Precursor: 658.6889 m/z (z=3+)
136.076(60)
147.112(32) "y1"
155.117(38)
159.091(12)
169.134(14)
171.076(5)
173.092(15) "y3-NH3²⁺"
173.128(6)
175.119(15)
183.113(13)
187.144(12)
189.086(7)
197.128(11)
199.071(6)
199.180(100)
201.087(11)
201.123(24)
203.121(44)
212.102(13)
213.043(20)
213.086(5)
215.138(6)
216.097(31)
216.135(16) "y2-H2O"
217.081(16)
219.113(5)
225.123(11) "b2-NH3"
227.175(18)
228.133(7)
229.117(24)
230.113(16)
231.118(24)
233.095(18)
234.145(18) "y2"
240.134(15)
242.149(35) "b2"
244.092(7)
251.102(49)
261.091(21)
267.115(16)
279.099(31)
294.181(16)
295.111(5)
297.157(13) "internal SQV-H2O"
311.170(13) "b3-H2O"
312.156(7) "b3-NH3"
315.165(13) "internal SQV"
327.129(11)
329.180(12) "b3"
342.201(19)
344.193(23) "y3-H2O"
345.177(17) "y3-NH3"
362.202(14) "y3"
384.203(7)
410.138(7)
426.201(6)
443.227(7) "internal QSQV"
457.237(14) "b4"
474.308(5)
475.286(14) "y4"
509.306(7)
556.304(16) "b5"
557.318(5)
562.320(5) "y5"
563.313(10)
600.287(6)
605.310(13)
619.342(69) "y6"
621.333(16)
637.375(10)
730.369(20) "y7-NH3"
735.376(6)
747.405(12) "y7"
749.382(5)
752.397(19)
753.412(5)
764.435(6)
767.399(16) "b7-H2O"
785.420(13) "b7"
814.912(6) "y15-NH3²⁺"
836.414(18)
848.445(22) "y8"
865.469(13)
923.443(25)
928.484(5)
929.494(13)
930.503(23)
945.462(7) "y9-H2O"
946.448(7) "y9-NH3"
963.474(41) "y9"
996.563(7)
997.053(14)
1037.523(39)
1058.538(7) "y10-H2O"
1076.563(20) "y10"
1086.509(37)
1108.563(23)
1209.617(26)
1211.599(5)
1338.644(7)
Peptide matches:
1. LQSQVQTLIDTQGSLQSK [0.99]
Molecular formula: C83H144N24O31 | Share of listed intensity explained: 32% | Cleavages seen: 15 of 17 | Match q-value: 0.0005 | Precursor neutral mass: 1973.045 Da
Further peaks fit a co-eluting peptide: LIDYMETAGDIDQSKFK [z=3] - 227.175: b2, 294.181: y2, 342.201: b3, 509.306: y4, 752.397: y6, 1037.523: y9, 1108.563: y10, 1338.644: y12

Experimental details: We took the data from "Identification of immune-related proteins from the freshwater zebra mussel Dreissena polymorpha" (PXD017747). The biological source of the sample is Dreissena polymorpha. Cleaved with trypsin. Measurements were performed with Q Exactive HF as the instrument.